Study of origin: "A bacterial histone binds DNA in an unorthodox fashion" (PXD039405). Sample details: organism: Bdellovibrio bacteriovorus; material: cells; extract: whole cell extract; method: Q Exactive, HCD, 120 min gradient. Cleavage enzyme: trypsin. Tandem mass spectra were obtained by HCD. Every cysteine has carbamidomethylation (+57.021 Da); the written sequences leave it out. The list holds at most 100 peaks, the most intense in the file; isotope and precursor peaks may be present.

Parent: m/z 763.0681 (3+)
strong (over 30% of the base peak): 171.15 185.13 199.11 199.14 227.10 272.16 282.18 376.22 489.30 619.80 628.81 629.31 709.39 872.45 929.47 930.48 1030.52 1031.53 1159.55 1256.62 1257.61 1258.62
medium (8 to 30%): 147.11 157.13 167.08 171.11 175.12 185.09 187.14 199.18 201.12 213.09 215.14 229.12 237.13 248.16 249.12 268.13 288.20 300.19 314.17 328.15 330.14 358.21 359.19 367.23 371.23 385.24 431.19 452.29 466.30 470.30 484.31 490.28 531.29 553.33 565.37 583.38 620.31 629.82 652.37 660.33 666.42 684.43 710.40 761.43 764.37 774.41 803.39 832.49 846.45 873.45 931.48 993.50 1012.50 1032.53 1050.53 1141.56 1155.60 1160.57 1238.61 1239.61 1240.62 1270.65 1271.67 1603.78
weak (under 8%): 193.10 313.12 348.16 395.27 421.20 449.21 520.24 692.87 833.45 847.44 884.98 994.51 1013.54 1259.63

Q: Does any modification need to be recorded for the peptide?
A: No, nothing to report.

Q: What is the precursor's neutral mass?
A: First m/z − 1.00728, then × 3: 2286.182 Da.

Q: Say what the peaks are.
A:
ion	m/z
y1+	147.11
y2+	248.16
y3+	376.22
y4+	489.30
y5+	652.37
y6+	709.39
y7+	872.45
y8+	929.47
y9+	1030.52
y11+	1256.62
y11++	628.81
y14+	1603.78
b2+	199.14
b3+	300.19
b5+	470.30
b6+	583.38
b7+	684.43
y3-H2O+	358.21
y3-NH3+	359.19
y10-H2O+	1141.56
y11-H2O+	1238.61
y11-H2O++	619.80
b3-H2O+	282.18
b4-H2O+	395.27
b5-H2O+	452.29
b6-H2O+	565.37
b7-H2O+	666.42
a2+	171.15
int(PS-H2O)	167.08
int(LG)	171.11
int(PS)	185.09
int(TL-CO)	187.14
int(TP)	199.11
int(VT)	201.12
int(TL)	215.14
int(PE)	227.10
int(TLG)	272.16
int(PET)	328.15
int(PSY-H2O)	330.14
int(PSY)	348.16
int(VTLG)	371.23
int(TLGI)	385.24
int(TPSY)	449.21
y11-H2O++ isotope	620.31
y11++ isotope	629.31
y11++ 2nd isotope	629.82
y6+ isotope	710.40
y7+ isotope	873.45
y8+ isotope	930.48
y8+ 2nd isotope	931.48
y9+ isotope	1031.53
y9+ 2nd isotope	1032.53
y11-H2O+ isotope	1239.61
y11-H2O+ 2nd isotope	1240.62
y11+ isotope	1257.61
y11+ 2nd isotope	1258.62
y11+ 3rd isotope	1259.63

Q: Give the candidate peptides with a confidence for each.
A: VVTLGITPSYPETGYGYIQTK (prob. 0.99)

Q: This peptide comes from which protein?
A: mannose-1-phosphate guanylyltransferase (B9G79_04565, A0A1Z3N5X9, Bdellovibrio bacteriovorus), residues 151 to 171.

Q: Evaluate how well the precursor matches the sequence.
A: From the calculated m/z, 763.0667, an error of +1.8 ppm follows.

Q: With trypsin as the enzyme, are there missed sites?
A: Missed cleavages: none.